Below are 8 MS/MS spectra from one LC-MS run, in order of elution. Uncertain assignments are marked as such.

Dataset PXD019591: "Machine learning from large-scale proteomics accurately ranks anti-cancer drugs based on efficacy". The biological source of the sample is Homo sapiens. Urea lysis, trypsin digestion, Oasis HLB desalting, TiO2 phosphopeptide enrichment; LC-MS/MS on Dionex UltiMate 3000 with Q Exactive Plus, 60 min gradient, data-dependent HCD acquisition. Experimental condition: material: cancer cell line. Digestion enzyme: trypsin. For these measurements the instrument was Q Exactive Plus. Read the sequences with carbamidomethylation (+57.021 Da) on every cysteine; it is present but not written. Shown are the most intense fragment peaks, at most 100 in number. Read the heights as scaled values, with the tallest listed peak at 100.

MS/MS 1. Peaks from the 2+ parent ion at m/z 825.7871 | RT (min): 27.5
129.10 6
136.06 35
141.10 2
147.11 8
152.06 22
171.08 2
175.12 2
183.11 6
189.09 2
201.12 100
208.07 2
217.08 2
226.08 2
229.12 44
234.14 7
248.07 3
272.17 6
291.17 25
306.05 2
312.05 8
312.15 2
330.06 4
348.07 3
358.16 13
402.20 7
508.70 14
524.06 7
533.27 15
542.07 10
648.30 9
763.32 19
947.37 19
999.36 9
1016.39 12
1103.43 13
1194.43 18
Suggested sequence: unknown

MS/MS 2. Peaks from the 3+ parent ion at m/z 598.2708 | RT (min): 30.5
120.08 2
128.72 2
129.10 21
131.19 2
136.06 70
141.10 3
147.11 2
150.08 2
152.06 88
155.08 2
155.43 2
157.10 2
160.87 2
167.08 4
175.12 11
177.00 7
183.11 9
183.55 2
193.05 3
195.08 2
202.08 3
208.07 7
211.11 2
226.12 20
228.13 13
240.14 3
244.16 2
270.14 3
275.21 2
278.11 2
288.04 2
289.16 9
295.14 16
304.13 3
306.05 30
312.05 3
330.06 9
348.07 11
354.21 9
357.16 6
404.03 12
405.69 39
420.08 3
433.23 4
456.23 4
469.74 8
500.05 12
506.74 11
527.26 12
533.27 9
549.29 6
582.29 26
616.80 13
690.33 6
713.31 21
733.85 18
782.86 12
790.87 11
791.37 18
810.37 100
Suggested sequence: INS[Phospho]FSPQKPPGHCSR isolated at M+1 - 90%
Peak assignments: 120.08 imm. F; 175.12 y1; 211.11 b2-NH3; 228.13 b2; 354.21 PQK internal; 357.16 y6^2; 405.69 y7^2; 469.74 y8^2; 582.29 y10^2; 616.80 y11-H2O^2; 690.33 y12-H2O^2; 713.31 y6; 733.85 y13-H3PO4^2; 790.87 y14-H3PO4^2; 791.37 y14-H3PO4^2 iso1; 810.37 y7

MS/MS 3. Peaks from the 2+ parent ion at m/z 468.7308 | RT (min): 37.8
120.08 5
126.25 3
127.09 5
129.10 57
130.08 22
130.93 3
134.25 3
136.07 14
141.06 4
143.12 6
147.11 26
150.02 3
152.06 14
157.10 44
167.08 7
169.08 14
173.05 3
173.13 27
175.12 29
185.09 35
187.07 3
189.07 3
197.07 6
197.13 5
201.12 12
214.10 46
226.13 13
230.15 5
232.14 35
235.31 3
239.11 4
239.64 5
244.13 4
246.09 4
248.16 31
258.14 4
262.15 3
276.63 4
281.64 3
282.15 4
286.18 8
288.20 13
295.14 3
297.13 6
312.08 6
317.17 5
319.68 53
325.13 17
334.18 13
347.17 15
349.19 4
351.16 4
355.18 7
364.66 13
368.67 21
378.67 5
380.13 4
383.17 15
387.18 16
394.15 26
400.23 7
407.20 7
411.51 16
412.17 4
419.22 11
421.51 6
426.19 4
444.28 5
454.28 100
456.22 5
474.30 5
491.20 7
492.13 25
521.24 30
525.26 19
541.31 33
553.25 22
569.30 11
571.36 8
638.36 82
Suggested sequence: S[Phospho]PTPVLSR - 40% or SPT[Phospho]PVLSR - 15%
Peak assignments under the best match: 167.08 b2-H3PO4; 175.12 y1; 262.15 y2; 286.18 y5^2; 474.30 y4; 571.36 y5

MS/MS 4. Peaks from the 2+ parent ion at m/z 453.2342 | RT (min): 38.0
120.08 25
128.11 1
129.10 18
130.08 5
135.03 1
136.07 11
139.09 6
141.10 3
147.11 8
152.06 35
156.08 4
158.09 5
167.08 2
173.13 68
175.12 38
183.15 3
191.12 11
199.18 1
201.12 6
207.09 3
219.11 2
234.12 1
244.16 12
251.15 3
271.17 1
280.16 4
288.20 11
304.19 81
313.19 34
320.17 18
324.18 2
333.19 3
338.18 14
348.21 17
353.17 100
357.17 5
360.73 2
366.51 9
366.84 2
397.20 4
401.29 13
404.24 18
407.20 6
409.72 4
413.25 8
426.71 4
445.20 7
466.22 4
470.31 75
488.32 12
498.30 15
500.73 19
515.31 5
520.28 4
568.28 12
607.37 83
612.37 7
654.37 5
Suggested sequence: SLHS[Phospho]IIR - 98%
Peak assignments: 158.09 y1-NH3; 173.13 a2; 175.12 y1; 201.12 b2; 251.15 LH internal; 271.17 y2-NH3; 288.20 y2; 304.19 y5-H3PO4^2; 320.17 b3-H2O; 338.18 b3; 353.17 y5^2; 357.17 b6-H2O^2; 360.73 y6-H3PO4^2; 401.29 y3; 404.24 p-H3PO4^2; 407.20 b4-H3PO4; 409.72 y6^2; 470.31 y4-H3PO4; 520.28 b5-H3PO4; 568.28 y4; 607.37 y5-H3PO4

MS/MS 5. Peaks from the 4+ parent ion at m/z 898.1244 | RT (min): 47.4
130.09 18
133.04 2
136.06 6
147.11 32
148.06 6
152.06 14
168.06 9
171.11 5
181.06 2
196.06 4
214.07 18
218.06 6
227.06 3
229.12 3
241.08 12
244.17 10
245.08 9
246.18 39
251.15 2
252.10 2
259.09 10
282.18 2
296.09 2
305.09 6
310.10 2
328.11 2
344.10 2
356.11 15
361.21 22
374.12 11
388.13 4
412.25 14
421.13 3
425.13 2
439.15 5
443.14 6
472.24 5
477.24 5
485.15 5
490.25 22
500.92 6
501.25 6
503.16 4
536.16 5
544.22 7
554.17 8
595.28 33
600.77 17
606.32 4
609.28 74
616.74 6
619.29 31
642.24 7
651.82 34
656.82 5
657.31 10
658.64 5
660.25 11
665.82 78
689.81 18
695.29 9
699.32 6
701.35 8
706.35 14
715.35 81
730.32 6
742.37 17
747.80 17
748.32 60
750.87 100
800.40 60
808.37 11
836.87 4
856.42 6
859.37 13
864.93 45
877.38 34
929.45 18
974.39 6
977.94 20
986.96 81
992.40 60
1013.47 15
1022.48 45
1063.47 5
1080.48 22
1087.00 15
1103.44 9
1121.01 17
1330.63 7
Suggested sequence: no reliable match

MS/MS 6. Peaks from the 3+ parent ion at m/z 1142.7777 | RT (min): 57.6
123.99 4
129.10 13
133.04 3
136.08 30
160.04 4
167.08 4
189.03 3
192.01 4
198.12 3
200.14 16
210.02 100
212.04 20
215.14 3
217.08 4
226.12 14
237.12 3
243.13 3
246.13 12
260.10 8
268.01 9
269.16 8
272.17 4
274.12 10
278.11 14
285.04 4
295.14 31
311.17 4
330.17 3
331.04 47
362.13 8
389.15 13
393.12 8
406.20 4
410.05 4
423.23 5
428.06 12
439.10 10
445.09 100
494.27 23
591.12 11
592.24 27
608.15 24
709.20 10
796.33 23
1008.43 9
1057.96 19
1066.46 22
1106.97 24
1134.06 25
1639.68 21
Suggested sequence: unassigned

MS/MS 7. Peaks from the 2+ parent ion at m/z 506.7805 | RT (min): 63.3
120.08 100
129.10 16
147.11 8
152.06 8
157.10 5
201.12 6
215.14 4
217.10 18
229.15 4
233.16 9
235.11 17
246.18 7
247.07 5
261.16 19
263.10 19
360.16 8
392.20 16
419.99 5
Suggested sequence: none found

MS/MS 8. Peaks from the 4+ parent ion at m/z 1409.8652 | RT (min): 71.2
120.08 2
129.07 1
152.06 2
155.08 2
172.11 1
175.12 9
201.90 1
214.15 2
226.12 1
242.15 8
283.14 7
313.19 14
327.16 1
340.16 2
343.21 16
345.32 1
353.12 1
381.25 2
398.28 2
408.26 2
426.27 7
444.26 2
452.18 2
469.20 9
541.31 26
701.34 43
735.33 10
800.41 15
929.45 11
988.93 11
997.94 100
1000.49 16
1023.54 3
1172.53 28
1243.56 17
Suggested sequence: unassigned